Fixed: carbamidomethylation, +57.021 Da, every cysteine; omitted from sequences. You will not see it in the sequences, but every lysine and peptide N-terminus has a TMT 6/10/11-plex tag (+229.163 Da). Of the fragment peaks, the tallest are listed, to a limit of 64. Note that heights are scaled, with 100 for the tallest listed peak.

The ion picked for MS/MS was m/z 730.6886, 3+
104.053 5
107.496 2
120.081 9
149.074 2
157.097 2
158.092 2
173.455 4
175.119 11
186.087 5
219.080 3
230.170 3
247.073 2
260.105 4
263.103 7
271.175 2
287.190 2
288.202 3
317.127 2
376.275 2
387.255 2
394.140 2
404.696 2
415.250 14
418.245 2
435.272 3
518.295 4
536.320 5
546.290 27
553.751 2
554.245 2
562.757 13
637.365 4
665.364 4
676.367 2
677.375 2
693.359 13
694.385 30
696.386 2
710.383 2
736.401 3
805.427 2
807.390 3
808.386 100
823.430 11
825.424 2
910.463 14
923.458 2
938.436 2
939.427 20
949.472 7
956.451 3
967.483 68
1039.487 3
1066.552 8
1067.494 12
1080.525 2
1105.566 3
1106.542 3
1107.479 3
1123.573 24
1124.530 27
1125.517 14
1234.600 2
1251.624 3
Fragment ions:
175.119 y1+ +R
288.202 y2+ +L
435.272 y3+ +F
536.320 y4+ +T
637.365 y5+ +T
694.385 y6+ +G
823.430 y7+ +E
910.463 y8+ +S
967.483 y9+ +G
1066.552 y10+ +V
1123.573 y11+ +G
1251.624 y12+ +Q
287.190 b1+ +G
415.250 b2+ +Q
546.290 b3+ +M
693.359 b4+ +F
808.386 b5+ +D
939.427 b6+ +M
1067.494 b7+ +Q
158.092 y1-NH3+
271.175 y2-NH3+
418.245 y3-NH3+
805.427 y7-H2O+
949.472 y9-H2O+
1105.566 y11-H2O+
1106.542 y11-NH3+
1234.600 y12-NH3+
1107.479 b8-NH3+
387.255 a2+
518.295 a3+
665.364 a4+
1039.487 a7+
157.097 GV internal
186.087 QG internal
219.080 DM-CO internal
247.073 DM internal
260.105 QM internal
263.103 FD internal
317.127 MQG internal
394.140 MFD internal
104.053 imm(M)
120.081 imm(F)
230.170 intact tag
Interpretation: GQMFDMQGVGSEGTTFLR [99%]
Modified residues: only the fixed ones
Precursor error: -0.4 ppm
Share of listed intensity explained: 83%
Neutral mass: 2189.044 Da

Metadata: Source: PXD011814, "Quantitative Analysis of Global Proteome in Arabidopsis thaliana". The sample was taken from Arabidopsis thaliana. Peptides were produced with trypsin as the protease. Run on Q Exactive, fragmented with HCD.